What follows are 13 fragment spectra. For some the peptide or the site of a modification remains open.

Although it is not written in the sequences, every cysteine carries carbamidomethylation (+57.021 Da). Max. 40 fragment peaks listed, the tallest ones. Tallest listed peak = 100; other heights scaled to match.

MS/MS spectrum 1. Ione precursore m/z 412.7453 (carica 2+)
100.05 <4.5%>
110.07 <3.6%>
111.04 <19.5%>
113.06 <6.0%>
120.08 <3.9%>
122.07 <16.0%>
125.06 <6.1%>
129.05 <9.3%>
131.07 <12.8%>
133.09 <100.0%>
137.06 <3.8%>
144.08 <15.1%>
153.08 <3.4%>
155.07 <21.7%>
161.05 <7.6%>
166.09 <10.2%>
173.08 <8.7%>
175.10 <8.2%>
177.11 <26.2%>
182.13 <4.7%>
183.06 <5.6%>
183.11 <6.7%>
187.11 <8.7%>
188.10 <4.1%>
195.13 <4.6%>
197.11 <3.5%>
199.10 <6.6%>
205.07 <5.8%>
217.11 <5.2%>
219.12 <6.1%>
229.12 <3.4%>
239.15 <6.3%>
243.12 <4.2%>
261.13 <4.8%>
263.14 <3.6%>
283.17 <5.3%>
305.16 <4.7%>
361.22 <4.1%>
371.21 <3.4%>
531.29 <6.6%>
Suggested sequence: unknown

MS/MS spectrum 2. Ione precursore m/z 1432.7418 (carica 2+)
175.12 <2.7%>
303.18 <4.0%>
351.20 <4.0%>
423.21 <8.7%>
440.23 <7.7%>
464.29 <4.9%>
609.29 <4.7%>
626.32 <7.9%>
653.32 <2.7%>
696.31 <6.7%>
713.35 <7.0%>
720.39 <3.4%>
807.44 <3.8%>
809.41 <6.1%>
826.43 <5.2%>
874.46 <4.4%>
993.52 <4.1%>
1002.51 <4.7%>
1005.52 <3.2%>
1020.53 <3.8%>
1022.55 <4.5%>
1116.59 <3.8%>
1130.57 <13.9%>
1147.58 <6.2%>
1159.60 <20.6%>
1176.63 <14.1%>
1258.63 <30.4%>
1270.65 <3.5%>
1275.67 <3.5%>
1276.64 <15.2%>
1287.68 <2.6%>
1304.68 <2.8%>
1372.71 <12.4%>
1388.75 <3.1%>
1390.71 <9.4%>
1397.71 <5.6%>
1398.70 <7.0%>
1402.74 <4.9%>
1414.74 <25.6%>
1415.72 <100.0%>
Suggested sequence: not identified

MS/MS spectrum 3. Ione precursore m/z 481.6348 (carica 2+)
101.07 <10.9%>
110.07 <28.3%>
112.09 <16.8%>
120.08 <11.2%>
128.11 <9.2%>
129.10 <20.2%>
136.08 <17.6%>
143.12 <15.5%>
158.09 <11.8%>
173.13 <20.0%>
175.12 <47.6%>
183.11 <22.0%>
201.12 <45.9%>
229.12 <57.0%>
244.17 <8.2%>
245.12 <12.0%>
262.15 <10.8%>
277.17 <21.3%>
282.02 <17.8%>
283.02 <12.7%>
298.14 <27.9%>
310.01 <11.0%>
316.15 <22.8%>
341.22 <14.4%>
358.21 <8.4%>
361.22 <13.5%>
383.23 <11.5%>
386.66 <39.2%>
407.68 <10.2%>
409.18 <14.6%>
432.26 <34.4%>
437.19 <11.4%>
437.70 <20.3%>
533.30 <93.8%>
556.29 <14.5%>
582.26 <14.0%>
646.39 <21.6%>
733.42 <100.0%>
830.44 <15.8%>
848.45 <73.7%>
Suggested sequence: not identified

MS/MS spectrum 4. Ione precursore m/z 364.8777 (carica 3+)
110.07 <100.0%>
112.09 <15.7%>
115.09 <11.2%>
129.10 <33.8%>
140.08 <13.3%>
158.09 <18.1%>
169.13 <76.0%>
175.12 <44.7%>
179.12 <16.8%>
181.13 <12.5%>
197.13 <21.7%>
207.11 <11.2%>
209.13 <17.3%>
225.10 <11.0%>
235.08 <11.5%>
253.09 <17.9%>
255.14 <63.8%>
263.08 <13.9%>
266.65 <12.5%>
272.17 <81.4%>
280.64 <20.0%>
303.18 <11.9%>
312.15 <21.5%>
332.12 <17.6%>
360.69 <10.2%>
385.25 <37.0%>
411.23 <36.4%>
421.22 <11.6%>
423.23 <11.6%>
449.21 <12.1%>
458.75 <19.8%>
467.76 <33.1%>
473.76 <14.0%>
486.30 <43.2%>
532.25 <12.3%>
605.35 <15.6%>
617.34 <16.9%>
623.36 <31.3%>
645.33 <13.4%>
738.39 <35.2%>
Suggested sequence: unidentified

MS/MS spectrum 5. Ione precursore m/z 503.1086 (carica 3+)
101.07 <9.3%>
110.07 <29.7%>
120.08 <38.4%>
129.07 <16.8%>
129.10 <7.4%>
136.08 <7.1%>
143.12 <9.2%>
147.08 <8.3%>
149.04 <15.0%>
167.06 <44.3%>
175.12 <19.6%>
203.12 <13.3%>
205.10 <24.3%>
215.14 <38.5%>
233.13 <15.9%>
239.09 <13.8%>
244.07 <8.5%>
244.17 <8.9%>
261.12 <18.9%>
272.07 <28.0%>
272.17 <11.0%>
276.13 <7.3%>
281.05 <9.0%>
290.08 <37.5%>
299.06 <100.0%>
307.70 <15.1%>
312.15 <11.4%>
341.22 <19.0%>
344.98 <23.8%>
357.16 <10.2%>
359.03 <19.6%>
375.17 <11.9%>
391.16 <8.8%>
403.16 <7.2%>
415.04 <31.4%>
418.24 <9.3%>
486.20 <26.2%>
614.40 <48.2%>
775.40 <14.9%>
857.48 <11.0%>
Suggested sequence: unassigned

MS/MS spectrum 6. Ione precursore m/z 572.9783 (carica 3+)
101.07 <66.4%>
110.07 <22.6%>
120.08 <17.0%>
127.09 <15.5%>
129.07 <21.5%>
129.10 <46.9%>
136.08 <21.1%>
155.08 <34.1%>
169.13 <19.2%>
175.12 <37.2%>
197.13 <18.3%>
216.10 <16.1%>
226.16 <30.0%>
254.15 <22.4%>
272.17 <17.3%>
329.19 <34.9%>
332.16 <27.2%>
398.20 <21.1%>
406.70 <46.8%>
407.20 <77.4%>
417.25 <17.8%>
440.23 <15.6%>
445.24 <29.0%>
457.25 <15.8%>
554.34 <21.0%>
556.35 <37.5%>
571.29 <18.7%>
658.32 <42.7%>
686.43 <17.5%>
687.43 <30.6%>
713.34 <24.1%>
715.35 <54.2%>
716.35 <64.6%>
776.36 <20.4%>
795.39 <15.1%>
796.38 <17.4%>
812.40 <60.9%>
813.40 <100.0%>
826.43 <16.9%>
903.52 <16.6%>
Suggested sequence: GVKGAQPGPVLSWHQR
Confidence in the match: tentative, 50%
Peak annotations: 101.07 (Q immonium); 110.07 (H immonium); 129.10 (a2); 175.12 (y1); 440.23 (y3); 713.34 (y5); 826.43 (y6)

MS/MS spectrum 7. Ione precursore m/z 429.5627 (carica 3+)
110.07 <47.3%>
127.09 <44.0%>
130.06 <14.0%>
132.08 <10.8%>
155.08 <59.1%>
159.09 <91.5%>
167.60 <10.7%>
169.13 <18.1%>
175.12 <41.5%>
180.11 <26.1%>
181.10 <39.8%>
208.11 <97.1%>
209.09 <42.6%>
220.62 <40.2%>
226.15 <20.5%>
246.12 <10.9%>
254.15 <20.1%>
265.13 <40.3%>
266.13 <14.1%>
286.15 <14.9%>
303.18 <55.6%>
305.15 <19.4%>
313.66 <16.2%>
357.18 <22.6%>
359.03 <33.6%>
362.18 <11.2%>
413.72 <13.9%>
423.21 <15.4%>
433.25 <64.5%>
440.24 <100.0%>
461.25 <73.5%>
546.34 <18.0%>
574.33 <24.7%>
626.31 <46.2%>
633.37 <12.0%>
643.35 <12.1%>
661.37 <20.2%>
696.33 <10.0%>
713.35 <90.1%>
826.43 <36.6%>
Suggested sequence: none found

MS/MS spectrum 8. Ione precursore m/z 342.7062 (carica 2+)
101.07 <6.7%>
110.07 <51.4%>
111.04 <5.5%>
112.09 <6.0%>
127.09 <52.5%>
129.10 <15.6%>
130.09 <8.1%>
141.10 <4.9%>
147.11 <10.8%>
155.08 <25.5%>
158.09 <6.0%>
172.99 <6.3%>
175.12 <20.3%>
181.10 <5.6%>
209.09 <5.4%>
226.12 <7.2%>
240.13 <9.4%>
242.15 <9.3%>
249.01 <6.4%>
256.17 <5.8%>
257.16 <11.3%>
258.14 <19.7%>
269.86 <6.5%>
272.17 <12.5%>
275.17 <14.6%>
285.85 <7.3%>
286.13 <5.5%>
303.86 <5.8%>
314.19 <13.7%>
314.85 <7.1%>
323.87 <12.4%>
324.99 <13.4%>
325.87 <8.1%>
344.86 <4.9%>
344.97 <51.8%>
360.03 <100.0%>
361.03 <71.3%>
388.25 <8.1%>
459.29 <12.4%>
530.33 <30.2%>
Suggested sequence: GPAAIQK
Confidence in the match: good, 95%
Peak annotations: 101.07 (Q immonium); 127.09 (a2); 129.10 (y1-H2O); 130.09 (y1-NH3); 147.11 (y1); 155.08 (b2); 226.12 (b3); 240.13 (int(PAA)); 256.17 (int(AAI)); 257.16 (y2-H2O); 258.14 (y2-NH3); 275.17 (y2); 314.19 (y6^2); 388.25 (y3); 459.29 (y4); 530.33 (y5)

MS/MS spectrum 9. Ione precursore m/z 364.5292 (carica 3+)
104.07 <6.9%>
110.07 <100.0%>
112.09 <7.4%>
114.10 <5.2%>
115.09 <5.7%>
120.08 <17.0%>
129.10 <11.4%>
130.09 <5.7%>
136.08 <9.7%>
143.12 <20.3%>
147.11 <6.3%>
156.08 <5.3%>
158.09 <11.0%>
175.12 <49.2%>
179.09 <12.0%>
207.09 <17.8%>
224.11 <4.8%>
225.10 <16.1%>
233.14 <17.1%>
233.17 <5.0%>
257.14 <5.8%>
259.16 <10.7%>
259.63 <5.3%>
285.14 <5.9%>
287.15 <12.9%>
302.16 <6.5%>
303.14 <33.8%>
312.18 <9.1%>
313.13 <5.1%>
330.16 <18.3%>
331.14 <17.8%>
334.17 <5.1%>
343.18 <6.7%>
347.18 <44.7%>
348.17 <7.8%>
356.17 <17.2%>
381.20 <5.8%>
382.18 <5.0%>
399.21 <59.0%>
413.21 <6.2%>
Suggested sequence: not identified

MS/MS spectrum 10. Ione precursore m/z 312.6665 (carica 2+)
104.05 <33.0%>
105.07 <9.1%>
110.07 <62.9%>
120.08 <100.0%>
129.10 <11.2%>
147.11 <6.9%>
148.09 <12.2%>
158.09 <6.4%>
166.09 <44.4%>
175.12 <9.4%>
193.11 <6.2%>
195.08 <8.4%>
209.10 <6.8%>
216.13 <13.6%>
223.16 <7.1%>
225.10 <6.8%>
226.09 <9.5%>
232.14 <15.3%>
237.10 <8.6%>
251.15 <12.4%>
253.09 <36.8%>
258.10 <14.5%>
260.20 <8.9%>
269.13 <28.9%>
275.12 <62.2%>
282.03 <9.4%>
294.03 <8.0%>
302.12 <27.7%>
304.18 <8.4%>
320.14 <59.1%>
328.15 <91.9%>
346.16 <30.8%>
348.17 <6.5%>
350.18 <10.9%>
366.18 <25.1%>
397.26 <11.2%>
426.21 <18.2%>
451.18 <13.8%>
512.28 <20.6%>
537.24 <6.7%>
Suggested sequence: no peptide assigned

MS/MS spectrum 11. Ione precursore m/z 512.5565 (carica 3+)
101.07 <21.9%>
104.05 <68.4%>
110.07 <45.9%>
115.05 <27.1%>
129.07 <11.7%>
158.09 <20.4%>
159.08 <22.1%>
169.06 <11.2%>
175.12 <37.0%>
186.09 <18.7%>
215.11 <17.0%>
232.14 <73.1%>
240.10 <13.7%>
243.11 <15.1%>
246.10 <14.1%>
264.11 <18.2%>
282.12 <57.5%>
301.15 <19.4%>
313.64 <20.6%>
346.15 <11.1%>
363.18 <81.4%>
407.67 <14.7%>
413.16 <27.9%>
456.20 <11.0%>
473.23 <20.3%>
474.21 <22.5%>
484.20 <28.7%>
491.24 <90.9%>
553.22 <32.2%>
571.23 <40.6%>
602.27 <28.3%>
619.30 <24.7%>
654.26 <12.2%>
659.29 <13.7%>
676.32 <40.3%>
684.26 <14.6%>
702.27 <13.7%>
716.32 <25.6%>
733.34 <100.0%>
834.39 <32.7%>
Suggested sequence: not identified

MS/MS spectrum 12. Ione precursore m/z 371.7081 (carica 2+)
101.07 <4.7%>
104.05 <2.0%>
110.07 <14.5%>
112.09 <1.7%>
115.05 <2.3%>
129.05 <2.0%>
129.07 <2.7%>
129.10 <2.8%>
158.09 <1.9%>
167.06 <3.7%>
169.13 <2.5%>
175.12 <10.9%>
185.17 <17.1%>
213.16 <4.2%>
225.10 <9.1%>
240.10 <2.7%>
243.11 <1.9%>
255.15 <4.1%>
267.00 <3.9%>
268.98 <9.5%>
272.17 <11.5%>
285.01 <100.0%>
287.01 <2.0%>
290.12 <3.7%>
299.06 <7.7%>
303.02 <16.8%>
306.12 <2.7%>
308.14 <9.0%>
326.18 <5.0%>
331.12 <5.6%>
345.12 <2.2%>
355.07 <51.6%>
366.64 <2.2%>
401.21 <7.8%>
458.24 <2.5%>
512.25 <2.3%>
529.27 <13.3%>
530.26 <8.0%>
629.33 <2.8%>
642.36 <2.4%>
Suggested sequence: LVDNPGK
Confidence in the match: speculative, 30%
Peak annotations: 129.10 (y1-H2O); 185.17 (a2); 213.16 (b2); 512.25 (y5-H2O); 530.26 (y5); 629.33 (y6)

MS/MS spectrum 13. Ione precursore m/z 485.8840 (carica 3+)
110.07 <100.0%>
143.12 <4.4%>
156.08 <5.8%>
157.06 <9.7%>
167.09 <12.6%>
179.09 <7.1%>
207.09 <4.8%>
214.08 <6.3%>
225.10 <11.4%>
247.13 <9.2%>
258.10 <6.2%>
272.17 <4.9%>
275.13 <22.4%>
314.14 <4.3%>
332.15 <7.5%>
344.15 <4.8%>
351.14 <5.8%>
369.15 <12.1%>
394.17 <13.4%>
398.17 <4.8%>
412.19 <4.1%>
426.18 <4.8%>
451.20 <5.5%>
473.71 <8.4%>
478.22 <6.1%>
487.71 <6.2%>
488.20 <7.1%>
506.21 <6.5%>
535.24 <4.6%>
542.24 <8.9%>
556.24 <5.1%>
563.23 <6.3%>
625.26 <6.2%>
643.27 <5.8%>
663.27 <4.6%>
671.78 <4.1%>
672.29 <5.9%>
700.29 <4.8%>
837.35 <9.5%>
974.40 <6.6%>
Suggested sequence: no reliable match

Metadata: The proteins underwent trypsin digestion. MS/MS on Q Exactive HF, fragmentation by HCD.